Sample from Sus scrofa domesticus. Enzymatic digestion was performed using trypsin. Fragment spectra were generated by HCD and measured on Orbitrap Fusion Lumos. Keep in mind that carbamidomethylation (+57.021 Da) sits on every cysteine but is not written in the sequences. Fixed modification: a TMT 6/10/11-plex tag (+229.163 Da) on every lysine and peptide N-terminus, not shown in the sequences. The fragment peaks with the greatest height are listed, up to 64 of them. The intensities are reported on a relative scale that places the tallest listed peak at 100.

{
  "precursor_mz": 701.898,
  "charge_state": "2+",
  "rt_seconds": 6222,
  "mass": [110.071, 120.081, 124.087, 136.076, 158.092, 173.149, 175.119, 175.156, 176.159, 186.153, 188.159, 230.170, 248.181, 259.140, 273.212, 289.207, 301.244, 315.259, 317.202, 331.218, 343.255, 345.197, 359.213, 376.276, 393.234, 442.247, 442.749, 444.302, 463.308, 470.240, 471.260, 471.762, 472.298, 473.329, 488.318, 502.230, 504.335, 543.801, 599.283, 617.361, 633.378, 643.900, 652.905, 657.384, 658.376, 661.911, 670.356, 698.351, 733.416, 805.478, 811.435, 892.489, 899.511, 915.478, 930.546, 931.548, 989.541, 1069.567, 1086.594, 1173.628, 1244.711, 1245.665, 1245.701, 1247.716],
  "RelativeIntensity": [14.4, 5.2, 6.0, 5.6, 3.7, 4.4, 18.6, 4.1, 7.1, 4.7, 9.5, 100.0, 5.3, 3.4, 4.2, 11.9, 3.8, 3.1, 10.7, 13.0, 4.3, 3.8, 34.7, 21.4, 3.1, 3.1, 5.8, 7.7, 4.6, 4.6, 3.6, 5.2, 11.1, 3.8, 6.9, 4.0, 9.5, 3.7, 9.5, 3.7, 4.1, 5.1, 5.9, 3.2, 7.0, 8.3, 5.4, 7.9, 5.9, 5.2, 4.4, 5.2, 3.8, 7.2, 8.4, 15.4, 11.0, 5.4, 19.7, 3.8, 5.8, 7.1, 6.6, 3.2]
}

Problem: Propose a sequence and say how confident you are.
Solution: SPPFQEVITR
Confidence: 0.99
Also possible: n/a

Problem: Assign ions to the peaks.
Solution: 120.081 (Imm-F) | 158.092 (y1-NH3) | 175.119 (y1) | 230.170 (cleaved tag) | 259.140 (y2-NH3) | 289.207 (a1) | 317.202 (b1) | 470.240 (int PPFQ) | 488.318 (y4) | 502.230 (int PFQE) | 543.801 (y9(2+)) | 599.283 (int PPFQE) | 617.361 (y5) | 658.376 (b4) | 698.351 (int PPFQEV) | 892.489 (y7) | 915.478 (b6) | 989.541 (y8) | 1069.567 (y9-NH3) | 1086.594 (y9)

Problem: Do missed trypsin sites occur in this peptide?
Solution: None were missed.